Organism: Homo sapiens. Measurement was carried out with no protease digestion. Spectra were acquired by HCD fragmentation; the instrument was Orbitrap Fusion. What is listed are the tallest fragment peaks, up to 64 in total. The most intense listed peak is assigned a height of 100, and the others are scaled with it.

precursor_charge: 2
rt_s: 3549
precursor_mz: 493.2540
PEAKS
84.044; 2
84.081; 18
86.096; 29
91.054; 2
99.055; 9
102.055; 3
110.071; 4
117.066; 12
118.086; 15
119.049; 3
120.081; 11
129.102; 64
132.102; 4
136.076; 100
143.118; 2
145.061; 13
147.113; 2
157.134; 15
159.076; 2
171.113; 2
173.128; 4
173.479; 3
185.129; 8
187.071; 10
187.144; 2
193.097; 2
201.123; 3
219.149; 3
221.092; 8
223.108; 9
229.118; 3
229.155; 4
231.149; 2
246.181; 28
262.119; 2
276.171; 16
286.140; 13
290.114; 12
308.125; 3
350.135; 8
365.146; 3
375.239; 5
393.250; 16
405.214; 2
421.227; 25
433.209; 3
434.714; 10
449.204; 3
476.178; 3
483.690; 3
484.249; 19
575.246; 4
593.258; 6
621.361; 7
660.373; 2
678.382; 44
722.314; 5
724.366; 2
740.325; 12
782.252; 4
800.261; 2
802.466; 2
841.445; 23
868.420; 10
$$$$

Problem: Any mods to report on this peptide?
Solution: No, nothing to report.

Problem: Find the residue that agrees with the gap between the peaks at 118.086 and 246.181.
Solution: The interval measures 128.095 and matches lysine (K), residue mass 128.095.

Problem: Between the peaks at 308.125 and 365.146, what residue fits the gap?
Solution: The difference is 57.021, which corresponds to glycine (G), residue mass 57.021.

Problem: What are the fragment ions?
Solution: 118.09 -> y1+ +V, 246.18 -> y2+ +K, 393.25 -> y3+ +F, 621.36 -> y5+ +EV, 678.38 -> y6+ +G, 841.45 -> y7+ +Y, 421.23 -> y7++, 145.06 -> b2+ +GS, 308.13 -> b3+ +Y, 365.15 -> b4+ +G, 593.26 -> b6+ +EV, 740.33 -> b7+ +F, 868.42 -> b8+ +K, 434.71 -> b8++, 229.16 -> y2-NH3+, 375.24 -> y3-H2O+, 660.37 -> y6-H2O+, 290.11 -> b3-H2O+, 476.18 -> b5-H2O+, 575.25 -> b6-H2O+, 722.31 -> b7-H2O+, 117.07 -> a2+, 484.25 -> precursor-H2O++, 159.08 -> internal GE-CO, 187.07 -> internal GE, 193.10 -> internal YG-CO, 201.12 -> internal EV-CO, 221.09 -> internal YG, 229.12 -> internal EV, 276.17 -> internal FK, 286.14 -> internal GEV, 350.14 -> internal YGE, 433.21 -> internal GEVF, 449.20 -> internal YGEV, 84.04 -> imm E-H2O, 84.08 -> imm K-NH3, 102.06 -> imm E, 120.08 -> imm F, 136.08 -> imm Y

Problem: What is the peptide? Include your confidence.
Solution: GSYGEVFKV
Probability: 99%

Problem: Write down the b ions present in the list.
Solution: b2, b3, b4, b6, b7 and b8.

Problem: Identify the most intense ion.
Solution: It is imm Y at m/z 136.076: the immonium ion of tyrosine.

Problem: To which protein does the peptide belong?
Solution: Membrane-associated tyrosine- and threonine-specific cdc2-inhibitory kinase (PKMYT1, Q99640), residues 119 to 127.